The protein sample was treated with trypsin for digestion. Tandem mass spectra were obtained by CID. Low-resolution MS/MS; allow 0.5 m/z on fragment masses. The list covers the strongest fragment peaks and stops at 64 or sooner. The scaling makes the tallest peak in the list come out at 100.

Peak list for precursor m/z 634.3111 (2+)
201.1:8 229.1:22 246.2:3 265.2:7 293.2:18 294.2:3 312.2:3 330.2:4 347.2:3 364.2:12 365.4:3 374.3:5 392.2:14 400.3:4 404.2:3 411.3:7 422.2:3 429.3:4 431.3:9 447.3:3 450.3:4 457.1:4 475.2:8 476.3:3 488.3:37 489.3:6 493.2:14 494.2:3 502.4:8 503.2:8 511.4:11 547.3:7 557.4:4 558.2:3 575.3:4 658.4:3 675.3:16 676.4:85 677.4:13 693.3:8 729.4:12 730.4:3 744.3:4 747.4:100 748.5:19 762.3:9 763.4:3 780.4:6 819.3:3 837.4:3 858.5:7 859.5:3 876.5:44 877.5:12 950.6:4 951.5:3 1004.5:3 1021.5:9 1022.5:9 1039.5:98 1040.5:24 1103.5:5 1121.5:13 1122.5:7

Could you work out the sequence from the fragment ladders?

Neutral precursor mass: 1266.608 Da, from m/z 634.3111 at charge 2+.

y series (read from the C-terminus; start 19.018, water plus a proton):
y2 246.2: +227.2 = maybe A + R, or K/Q + V, or L/I + N; order not shown
y? 431.3: +185.1 = maybe A + N, or G + K/Q; order not shown
y? 488.3: +57.0 = G
y? 676.4: +188.1 = maybe G + M, or S + T; order not shown
y? 747.4: +71.0 = A
y? 876.5: +129.1 = E
y? 1039.5: +163.0 = Y
Between the last y ion and the whole peptide (MH+): 228.1 = maybe D + L/I, or E + V, or M + P, or N + N; order not shown

b series, N-terminal residue first, counted from a proton (1.007):
b2 229.1: +228.1 = maybe D + L/I, or E + V, or M + P, or N + N; order not shown
b3 392.2: +163.1 = Y
b? 693.3: +301.1 = maybe D + W; order not shown
b? 780.4: +87.1 = S
b? 837.4: +57.0 = G
b? 1022.5: +185.1 = maybe A + N, or G + K/Q; order not shown
b? 1121.5: +99.0 = V
Last b ion to MH+ minus water: 128.1 = K/Q

From b 693.3, y 676.4 and the neutral mass: 101.1 = T

These singly charged ions give only part of the sequence: [228.1]YEATSG[185.1]V(K/Q).

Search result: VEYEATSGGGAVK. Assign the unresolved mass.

228.1 = VE (calculated 228.111)
185.1 = GGA (calculated 185.080)
The whole peptide comes to 1266.609 Da, against 1266.608 measured.

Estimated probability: 99%
Identified fragments: 246.2 (y2), 431.3 (y5), 488.3 (y6), 676.4 (y8), 747.4 (y9), 876.5 (y10), 1039.5 (y11), 229.1 (b2), 392.2 (b3), 693.3 (b6), 780.4 (b7), 837.4 (b8), 1022.5 (b11), 1121.5 (b12), 557.4 (y7-H2O), 658.4 (y8-H2O), 729.4 (y9-H2O), 858.5 (y10-H2O), 1021.5 (y11-H2O), 511.4 (y11-H2O++), 675.3 (b6-H2O), 762.3 (b7-H2O), 819.3 (b8-H2O), 1004.5 (b11-H2O), 1103.5 (b12-H2O), 201.1 (a2), 364.2 (a3), 493.2 (a4), 489.3 (y6 isotope), 677.4 (y8 isotope), 748.5 (y9 isotope), 763.4 (b7-H2O isotope), 877.5 (y10 isotope), 1040.5 (y11 isotope), 1122.5 (b12 isotope)